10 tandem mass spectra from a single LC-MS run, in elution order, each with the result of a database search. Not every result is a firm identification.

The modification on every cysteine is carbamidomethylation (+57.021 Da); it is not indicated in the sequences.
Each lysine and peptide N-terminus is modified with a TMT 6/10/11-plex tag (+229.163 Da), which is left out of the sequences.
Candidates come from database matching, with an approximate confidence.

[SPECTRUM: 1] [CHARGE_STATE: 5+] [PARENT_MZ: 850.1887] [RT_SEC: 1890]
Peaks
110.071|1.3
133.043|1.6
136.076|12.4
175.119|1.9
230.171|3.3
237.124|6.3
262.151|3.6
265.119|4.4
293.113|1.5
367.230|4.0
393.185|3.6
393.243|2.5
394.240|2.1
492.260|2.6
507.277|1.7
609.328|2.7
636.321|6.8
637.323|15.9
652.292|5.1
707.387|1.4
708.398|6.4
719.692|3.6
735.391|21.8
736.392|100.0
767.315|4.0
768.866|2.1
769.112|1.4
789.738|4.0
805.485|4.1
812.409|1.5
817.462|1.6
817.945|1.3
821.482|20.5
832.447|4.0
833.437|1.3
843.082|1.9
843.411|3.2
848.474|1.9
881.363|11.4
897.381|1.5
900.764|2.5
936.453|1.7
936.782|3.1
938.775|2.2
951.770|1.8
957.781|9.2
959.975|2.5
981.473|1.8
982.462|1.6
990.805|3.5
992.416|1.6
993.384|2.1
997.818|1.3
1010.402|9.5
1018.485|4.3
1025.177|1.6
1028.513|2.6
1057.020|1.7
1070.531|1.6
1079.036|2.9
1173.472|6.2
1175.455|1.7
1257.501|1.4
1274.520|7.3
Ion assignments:
175.119  y1+
262.151  y2+
492.260  y4+
652.292  y5+
767.315  y6+
881.363  y7+
1010.402  y8+
1173.472  y9+
1274.520  y10+
367.230  b1+
959.975  b14++
1028.513  b15++
1079.036  b16++
719.692  b16+++
789.738  b18+++
843.082  b19+++
938.775  b22+++
957.781  b23+++
990.805  b24+++
993.384  y8-NH3+
1257.501  y10-NH3+
1070.531  b16-NH3++
110.071  imm. H
133.043  imm. C(cam)
136.076  imm. Y
230.171  tag ion
843.411  b19+++ iso1
Putative IDs:
- HPEM[Oxidation]LLRPENCPAQHTPICGDDGVTYENDCVMSR via the M+3 peak | uncertain, 45%
- HP[Oxidation]EMLLRPENCPAQHTPICGDDGVTYENDCVMSR via the M+3 peak | outside chance, 35%
- HPEMLLRP[Oxidation]ENCPAQHTPICGDDGVTYENDCVMSR via the M+3 peak | outside chance, 10%
- HPEMLLRPENCP[Oxidation]AQHTPICGDDGVTYENDCVMSR via the M+3 peak | outside chance, 10%
Taxon: Rattus norvegicus

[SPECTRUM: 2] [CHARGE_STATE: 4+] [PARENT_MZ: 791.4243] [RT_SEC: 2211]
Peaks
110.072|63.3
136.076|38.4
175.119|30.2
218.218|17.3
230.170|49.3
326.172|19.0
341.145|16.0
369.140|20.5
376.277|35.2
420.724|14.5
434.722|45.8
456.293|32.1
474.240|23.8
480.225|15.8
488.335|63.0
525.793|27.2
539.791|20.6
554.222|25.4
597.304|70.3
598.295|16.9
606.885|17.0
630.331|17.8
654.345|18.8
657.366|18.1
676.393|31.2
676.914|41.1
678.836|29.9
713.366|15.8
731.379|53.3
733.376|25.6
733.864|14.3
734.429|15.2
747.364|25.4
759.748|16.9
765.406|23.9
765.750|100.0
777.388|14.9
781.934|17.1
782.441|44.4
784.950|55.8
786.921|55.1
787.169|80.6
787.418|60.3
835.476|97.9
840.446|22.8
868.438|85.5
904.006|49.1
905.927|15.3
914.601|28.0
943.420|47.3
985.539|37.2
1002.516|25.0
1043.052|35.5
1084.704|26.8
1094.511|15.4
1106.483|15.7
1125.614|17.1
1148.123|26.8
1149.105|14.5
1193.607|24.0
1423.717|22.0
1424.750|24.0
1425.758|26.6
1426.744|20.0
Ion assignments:
376.277  y1+
488.335  y4++
676.914  y7++
734.429  y8++
784.950  y9++
835.476  y10++
904.006  y11++
985.539  y12++
657.366  y12+++
1043.052  y13++
1148.123  y15++
765.750  y15+++
474.240  b2+
630.331  b4+
731.379  b5+
868.438  b6+
434.722  b6++
539.791  b8++
1193.607  b9+
597.304  b9++
678.836  b10++
747.364  b11++
905.927  b14++
1094.511  b17++
713.366  b5-H2O+
840.446  a6+
786.921  precursor-H2O++++
787.169  precursor-NH3++++
326.172  int(PID)
110.072  imm. H
136.076  imm. Y
230.170  tag ion
787.418  precursor-NH3++++ iso1
Putative IDs:
- EN[Deamidated]GVTHPIDYHTTDYVDEIKK | secure, 98%
Formula: C133[13C]12H223N30[15N]3O45
Explained intensity: 67%
Taxon: Rattus norvegicus
Order not shown by the fragments: E1-N2, G3-V4, P7-I8, Y15-D17, E18-K20

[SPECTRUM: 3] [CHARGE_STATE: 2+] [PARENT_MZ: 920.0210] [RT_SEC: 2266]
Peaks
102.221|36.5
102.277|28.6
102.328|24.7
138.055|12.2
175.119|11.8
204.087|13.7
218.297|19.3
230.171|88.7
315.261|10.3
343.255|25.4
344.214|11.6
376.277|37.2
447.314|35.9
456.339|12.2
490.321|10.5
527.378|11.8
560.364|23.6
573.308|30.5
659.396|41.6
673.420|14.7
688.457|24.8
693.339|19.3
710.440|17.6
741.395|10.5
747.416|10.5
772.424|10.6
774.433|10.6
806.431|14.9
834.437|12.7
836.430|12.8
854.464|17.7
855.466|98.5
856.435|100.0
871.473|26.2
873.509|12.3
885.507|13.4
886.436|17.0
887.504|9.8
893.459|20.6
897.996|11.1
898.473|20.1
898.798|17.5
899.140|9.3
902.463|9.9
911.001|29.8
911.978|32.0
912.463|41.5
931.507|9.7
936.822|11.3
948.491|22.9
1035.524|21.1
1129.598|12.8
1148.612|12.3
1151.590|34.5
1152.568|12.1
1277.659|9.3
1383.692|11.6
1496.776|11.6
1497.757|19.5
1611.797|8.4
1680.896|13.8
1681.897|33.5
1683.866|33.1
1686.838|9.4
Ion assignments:
376.277  y1+
447.314  y2+
688.457  y5+
1383.692  y11+
1496.776  y12+
343.255  b1+
456.339  b2+
527.378  b3+
315.261  a1+
230.171  tag ion
Putative IDs:
- LLATEQEDAAVAK with a sodium ion in place of a proton (+21.982 Da); the site is not settled | probable, 90%
Taxon: Rattus norvegicus

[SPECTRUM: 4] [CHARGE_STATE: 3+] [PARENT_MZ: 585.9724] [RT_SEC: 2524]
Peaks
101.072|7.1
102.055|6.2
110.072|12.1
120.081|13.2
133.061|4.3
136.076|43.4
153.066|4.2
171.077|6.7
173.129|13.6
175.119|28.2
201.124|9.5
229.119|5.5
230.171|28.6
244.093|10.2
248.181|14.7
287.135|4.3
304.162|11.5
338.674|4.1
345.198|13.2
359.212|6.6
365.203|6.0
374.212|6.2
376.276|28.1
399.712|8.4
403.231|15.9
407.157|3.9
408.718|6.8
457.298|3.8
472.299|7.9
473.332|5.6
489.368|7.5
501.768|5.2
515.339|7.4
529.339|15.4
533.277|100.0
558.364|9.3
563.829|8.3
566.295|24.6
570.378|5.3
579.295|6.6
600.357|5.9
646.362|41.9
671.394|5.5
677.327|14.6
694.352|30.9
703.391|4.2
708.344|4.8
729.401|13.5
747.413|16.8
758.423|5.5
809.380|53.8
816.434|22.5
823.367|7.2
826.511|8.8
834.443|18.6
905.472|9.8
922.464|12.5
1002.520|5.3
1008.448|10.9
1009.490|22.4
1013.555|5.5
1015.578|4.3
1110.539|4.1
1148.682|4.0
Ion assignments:
175.119  y1+
304.162  y2+
403.231  y3+
566.295  y4+
694.352  y5+
809.380  y6+
922.464  y7+
1009.490  y8+
1110.539  y9+
533.277  b3+
646.362  b4+
747.413  b5+
834.443  b6+
287.135  y2-NH3+
677.327  y5-NH3+
338.674  y5-H2O++
729.401  b5-H2O+
816.434  b6-H2O+
173.129  int(SL-CO)
201.124  int(SL)
229.119  int(DI)
244.093  int(DQ)
407.157  int(DQY)
101.072  imm. Q
102.055  imm. E
136.076  imm. Y
230.171  tag ion
Putative IDs:
- STDITSLDQYVER | secure, 99%
Formula: C72[13C]4H123N18[15N]O28
Explained intensity: 66%
Taxon: Rattus norvegicus
Order not shown by the fragments: S1-D3

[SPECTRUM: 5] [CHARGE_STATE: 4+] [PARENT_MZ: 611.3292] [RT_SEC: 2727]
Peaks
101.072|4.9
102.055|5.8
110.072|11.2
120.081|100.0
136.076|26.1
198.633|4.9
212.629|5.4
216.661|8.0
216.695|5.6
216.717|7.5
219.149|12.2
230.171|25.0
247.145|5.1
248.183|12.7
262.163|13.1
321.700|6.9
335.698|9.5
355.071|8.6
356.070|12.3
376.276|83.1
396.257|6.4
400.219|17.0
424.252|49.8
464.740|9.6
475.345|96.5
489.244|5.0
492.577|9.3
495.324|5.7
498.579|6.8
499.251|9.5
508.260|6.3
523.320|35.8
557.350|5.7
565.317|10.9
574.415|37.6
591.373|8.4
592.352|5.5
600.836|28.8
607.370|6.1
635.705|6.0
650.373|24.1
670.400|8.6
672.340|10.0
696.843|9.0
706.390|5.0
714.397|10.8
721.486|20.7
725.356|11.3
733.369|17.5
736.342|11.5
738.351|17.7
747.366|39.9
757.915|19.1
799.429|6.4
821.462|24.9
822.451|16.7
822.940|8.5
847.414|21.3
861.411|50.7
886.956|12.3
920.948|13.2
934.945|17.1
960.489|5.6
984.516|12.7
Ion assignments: no assignments
Putative IDs: none found

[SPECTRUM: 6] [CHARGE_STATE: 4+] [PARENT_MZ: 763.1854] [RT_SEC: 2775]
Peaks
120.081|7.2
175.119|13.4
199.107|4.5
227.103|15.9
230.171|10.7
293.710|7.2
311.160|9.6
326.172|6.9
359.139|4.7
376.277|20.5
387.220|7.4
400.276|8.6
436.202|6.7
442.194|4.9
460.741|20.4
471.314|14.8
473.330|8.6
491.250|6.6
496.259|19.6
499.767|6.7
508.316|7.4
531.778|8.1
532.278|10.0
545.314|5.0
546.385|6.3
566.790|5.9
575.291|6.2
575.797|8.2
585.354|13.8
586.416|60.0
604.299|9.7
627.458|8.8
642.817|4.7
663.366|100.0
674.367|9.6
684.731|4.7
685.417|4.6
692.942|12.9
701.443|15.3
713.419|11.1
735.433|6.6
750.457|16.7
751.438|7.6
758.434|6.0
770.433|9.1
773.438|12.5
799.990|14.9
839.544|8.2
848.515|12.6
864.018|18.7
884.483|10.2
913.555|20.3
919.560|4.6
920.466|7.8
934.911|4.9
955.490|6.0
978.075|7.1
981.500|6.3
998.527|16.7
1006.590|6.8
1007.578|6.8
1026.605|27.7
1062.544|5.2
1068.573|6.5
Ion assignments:
175.119  y1+
627.458  y5+
839.544  y7+
692.942  y10++
750.457  y11++
799.990  y12++
864.018  y13++
913.555  y14++
978.075  y15++
1026.605  y16++
684.731  y16+++
663.366  y22++++
400.276  b2+
471.314  b3+
585.354  b4+
713.419  b5+
770.433  b6+
884.483  b7+
998.527  b8+
981.500  b8-NH3+
685.417  a5+
326.172  int(PEV)
230.171  tag ion
Putative IDs:
- GLANQGNNPEVQVDTSKPDILILR | secure, 99%
Formula: C127[13C]8H227N35[15N]2O42
Explained intensity: 48%
Taxon: Rattus norvegicus
Order not shown by the fragments: G1-L2, T15-K17, P18-D19

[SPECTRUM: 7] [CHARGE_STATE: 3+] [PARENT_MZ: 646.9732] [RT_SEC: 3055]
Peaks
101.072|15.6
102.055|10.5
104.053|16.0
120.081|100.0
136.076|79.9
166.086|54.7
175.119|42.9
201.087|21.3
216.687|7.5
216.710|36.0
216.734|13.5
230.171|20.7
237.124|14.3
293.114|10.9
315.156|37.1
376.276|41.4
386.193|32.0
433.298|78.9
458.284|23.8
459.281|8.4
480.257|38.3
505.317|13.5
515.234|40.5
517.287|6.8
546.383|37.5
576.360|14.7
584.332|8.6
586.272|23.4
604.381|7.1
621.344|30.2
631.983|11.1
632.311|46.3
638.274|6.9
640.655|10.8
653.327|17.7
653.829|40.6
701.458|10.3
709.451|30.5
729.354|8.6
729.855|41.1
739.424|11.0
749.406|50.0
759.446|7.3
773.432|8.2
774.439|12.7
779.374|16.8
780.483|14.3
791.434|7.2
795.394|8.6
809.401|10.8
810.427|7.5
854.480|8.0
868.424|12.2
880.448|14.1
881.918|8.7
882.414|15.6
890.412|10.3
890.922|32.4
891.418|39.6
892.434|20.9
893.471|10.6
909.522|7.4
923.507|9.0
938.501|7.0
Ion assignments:
166.086  y1+
237.124  y2+
458.284  b2+
621.344  b3+
749.406  b4+
880.448  b5+
101.072  imm. Q
102.055  imm. E
104.053  imm. M
120.081  imm. F
136.076  imm. Y
230.171  tag ion
Putative IDs:
- DLYQMSDSQLYEAF | favoured, 75%

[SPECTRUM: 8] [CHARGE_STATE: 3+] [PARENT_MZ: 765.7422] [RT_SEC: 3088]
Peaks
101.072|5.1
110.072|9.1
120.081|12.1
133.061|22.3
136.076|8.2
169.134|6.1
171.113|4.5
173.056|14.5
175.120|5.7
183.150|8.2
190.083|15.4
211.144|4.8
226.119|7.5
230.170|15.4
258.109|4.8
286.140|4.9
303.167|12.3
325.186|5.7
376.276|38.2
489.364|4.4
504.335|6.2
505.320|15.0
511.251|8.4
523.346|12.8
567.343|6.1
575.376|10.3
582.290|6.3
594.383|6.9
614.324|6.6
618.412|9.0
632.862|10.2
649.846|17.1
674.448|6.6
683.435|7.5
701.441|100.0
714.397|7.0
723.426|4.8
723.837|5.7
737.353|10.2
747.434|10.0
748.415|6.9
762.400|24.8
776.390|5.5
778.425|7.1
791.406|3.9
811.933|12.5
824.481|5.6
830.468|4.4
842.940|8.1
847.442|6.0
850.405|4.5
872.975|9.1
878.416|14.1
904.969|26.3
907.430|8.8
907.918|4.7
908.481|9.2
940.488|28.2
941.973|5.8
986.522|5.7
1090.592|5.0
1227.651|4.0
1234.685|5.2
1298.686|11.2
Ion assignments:
133.061  y1+
190.083  y2+
303.167  y3+
830.468  b5+
1090.592  b7+
1227.651  b8+
614.324  b8++
1298.686  b9+
649.846  b9++
762.400  b11++
811.933  b12++
904.969  b14++
940.488  b15++
173.056  y2-NH3+
286.140  y3-NH3+
1234.685  b9-CH4SO+
258.109  int(ADA)
325.186  int(PQV)
511.251  int(PQVAD)
582.290  int(PQVADA)
101.072  imm. Q
110.072  imm. H
230.170  tag ion
Putative IDs:
- LLEMNLM[Oxidation]HAPQVADAILGN | probable, 90%
- LLEM[Oxidation]NLMHAPQVADAILGN | outside chance, 10%
Formula: C97[13C]4H168N25[15N]O30S2
Explained intensity: 38%
Taxon: Rattus norvegicus
Order not shown by the fragments: L1-N5, L6-M7, P10-Q11, A13-D14

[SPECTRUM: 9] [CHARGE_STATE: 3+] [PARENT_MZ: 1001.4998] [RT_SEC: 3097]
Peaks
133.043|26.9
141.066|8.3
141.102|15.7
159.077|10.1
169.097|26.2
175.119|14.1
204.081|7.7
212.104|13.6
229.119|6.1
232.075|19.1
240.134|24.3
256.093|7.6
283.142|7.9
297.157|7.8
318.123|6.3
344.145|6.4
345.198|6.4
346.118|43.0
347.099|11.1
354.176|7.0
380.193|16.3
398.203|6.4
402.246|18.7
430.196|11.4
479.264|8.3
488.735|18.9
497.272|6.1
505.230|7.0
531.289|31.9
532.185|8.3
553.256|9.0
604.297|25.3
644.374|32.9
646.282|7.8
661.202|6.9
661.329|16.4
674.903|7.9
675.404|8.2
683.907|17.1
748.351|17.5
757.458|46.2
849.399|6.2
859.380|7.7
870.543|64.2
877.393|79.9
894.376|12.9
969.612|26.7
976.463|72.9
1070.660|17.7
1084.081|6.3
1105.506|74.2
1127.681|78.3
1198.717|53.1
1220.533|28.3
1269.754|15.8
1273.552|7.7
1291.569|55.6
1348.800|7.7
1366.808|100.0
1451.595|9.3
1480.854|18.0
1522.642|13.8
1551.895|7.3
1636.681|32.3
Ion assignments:
175.119  y1+
402.246  y3+
531.289  y4+
644.374  y5+
757.458  y6+
870.543  y7+
969.612  y8+
1070.660  y9+
1127.681  y10+
1198.717  y11+
1269.754  y12+
1366.808  y13+
683.907  y13++
1480.854  y14+
1551.895  y15+
345.198  b1+
505.230  b2+
604.297  b3+
748.351  b5+
877.393  b6+
976.463  b7+
1105.506  b8+
1220.533  b9+
1291.569  b10+
1451.595  b11+
1522.642  b12+
1636.681  b13+
1348.800  y13-H2O+
674.903  y13-H2O++
859.380  b6-H2O+
1273.552  b10-H2O+
849.399  a6+
141.066  int(GT-H2O)
141.102  int(PA-CO)
159.077  int(GT)
169.097  int(PA)
204.081  int(AC-CO)
212.104  int(NP)
229.119  int(EV)
232.075  int(AC)
240.134  int(PAA)
283.142  int(ANP)
297.157  int(PAAG)
344.145  int(VEN[Deamidated])
346.118  int(CAN)
354.176  int(ANPA)
398.203  int(PAAGT)
497.272  int(PAAGTV)
133.043  imm. C(cam)
675.404  y13-H2O++ iso1
Putative IDs:
- DCVGSEVEN[Deamidated]ACANPAAGTVILLENLR | secure, 99%
Formula: C122[13C]4H209N34[15N]O45S2
Explained intensity: 89%
Taxon: Rattus norvegicus
Order not shown by the fragments: G4-S5, N24-L25

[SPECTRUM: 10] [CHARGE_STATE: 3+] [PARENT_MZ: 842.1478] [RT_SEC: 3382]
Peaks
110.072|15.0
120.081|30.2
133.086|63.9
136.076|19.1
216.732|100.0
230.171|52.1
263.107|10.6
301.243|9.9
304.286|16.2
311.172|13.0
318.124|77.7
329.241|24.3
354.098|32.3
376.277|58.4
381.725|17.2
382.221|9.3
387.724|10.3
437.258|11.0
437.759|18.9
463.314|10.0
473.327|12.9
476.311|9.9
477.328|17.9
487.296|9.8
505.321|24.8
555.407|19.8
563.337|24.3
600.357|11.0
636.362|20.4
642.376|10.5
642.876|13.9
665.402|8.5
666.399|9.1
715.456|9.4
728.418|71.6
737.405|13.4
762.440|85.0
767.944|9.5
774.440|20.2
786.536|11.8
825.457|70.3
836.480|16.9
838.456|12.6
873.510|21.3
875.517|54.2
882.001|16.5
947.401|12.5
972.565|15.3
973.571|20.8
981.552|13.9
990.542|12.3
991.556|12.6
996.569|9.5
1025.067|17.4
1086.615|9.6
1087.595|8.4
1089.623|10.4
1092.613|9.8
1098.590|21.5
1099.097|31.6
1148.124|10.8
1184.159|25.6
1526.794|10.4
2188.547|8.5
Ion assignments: no assignments
Putative IDs: no peptide assigned

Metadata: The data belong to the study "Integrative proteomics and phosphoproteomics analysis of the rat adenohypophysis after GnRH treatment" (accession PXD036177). Taxonomy: Rattus norvegicus. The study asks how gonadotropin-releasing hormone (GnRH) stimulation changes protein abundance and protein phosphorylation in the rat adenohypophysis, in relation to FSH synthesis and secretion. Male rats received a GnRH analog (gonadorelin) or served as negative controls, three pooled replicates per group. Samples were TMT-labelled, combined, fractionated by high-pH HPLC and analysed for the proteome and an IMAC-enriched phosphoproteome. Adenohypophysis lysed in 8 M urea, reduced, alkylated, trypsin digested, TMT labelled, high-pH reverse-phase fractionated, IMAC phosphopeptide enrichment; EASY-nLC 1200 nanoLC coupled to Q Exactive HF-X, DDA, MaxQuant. Sample conditions: material: adenohypophysis; multiplexed conditions: negative control and GnRH (gonadorelin) treated. The proteins underwent trypsin digestion. Fragmented by HCD.